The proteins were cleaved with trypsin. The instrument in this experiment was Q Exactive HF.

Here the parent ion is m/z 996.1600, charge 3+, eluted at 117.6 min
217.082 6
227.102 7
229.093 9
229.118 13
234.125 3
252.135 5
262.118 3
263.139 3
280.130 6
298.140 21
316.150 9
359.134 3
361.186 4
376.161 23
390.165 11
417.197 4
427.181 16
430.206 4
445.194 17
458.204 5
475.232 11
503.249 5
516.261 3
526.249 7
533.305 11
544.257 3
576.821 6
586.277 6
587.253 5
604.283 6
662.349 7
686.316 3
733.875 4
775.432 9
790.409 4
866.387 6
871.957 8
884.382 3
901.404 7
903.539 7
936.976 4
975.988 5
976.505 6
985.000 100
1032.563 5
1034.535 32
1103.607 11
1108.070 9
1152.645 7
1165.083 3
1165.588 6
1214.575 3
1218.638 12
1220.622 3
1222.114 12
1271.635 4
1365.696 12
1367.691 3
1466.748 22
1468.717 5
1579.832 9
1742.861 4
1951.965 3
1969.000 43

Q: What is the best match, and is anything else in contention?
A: ESVEVNNFVPEYLTFDAEKLEGSLTR [0.99]

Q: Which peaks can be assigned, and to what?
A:
217.082  b2
227.102  internal-PE
229.093  internal-NN
229.118  internal-VE
234.125  internal-NF-28
262.118  internal-NF
298.140  b3-18
316.150  b3
361.186  internal-NFV
376.161  internal-NNF
390.165  internal-PEY
417.197  a4
427.181  b4-18
445.194  b4
475.232  internal-VNNF
503.249  internal-PEYL
526.249  b5-18
533.305  y5
544.257  b5
662.349  y6
733.875  y13^2+
775.432  y7
790.409  y14^2+
871.957  y15^2+
901.404  b8-18
903.539  y8
975.988  y17-18^2+
985.000  y17^2+
1032.563  y9
1034.535  y18^2+
1103.607  y10
1108.070  y19^2+
1165.083  y20^2+
1165.588  y20^2+ isotope
1218.638  y11
1222.114  y21^2+
1271.635  y22^2+
1365.696  y12
1466.748  y13
1579.832  y14
1951.965  y17-17
1969.000  y17

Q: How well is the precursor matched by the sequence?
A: The error is -0.9 ppm relative to the theoretical m/z of 996.1609.